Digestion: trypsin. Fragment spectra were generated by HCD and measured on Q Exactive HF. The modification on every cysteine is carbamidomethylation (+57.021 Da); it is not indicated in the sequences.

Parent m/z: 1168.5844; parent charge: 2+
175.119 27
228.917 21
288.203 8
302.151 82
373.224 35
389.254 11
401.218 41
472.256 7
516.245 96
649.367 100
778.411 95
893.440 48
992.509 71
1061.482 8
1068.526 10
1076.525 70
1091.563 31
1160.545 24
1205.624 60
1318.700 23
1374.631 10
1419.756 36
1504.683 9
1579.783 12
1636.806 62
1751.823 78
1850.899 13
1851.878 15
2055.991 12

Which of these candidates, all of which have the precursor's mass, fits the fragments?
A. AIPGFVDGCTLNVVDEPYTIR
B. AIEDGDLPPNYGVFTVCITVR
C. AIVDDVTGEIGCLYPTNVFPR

Choice A (AIPGFVDGCTLNVVDEPYTIR). Matches among the b and y ions: 15 for A, 2 for B and 2 for C.

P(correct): 0.99
Peak assignments:
y1	175.119
y2	288.203
int PGF	302.151
y3	389.254
int PGFV	401.218
int PGFVD	516.245
y5	649.367
y6	778.411
y7	893.440
y8	992.509
y19^2	1076.525
y10	1205.624
y11	1318.700
y12	1419.756
y13	1579.783
y14	1636.806
y15	1751.823
y16	1850.899